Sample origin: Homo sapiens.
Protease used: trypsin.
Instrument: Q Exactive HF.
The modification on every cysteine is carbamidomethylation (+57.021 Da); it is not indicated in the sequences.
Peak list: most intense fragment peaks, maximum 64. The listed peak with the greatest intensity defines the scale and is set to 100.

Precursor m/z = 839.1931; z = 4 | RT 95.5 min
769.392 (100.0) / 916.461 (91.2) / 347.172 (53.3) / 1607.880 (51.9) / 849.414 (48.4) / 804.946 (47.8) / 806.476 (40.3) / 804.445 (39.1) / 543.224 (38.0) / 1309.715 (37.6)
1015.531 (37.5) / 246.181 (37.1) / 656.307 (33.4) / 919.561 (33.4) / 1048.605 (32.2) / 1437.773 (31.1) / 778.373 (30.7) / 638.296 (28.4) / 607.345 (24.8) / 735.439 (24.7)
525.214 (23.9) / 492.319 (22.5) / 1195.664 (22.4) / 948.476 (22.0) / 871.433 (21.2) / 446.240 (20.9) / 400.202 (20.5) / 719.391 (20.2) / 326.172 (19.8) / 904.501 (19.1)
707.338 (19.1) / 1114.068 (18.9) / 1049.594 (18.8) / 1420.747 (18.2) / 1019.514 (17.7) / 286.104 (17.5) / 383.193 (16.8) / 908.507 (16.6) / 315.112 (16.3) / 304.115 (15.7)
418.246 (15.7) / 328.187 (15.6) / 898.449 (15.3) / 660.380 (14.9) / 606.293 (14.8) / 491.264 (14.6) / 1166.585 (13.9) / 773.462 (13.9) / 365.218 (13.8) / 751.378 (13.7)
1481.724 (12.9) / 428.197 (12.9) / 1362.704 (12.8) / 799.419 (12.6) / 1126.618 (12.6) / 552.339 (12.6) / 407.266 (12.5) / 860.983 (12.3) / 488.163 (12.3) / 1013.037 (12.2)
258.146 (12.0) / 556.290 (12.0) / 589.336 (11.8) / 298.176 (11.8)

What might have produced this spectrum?
1. CGPIDLLFVLDSSESIGLQNFEIAKDFVVK 99%

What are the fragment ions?
246.181: y2, 258.146: internal-SIG, 286.104: internal-SSE-18, 304.115: internal-SSE, 315.112: b3, 326.172: internal-PID, 328.187: internal-VLD, 383.193: internal-GPID, 400.202: a4, 428.197: b4, 492.319: y4, 525.214: b5-18, 543.224: b5, 552.339: internal-PIDLL, 589.336: y5-18, 607.345: y5, 638.296: b6-18, 656.307: b6, 719.391: y12(2+), 735.439: y6, 751.378: b7-18, 769.392: b7, 804.445: y14(2+), 804.946: y14(2+) M+1, 806.476: y7, 860.983: y15(2+), 898.449: b8-18, 904.501: y16(2+), 916.461: b8, 919.561: y8, 1015.531: b9, 1048.605: y9, 1195.664: y10, 1309.715: y11, 1420.747: y12-17, 1437.773: y12, 1607.880: y14

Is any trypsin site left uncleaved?
The number of missed sites is 1: after K25.